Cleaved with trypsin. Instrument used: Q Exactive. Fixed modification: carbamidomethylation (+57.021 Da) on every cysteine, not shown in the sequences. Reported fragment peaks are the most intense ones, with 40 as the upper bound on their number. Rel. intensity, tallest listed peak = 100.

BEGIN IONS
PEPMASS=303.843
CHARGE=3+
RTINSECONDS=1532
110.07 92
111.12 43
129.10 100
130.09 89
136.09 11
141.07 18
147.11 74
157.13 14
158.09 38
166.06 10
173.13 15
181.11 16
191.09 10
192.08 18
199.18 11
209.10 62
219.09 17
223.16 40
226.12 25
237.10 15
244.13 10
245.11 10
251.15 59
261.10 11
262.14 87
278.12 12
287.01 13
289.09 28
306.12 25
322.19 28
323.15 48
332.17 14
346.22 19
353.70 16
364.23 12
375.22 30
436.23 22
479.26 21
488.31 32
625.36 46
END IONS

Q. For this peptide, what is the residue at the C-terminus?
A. K, lysine.

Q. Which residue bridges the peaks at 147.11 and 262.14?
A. Delta = 115.03; match: aspartate (D) (residue mass 115.03).

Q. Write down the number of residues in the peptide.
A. Its length is 8 residues.

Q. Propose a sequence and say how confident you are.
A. VNAHLIDK, 99%

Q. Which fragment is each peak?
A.
- y1, 147.11
- y2, 262.14
- y3, 375.22
- y4, 488.31
- y5, 625.36
- y1-H2O, 129.10
- y1-NH3, 130.09
- y2-H2O, 244.13
- y2-NH3, 245.11
- int. AHL, 322.19
- int. NAH, 323.15
- int. HLI, 364.23
- int. NAHL, 436.23
- int. HLID, 479.26

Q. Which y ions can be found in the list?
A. y1, y2, y3, y4 and y5.

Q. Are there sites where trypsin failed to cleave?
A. Missed sites: 0.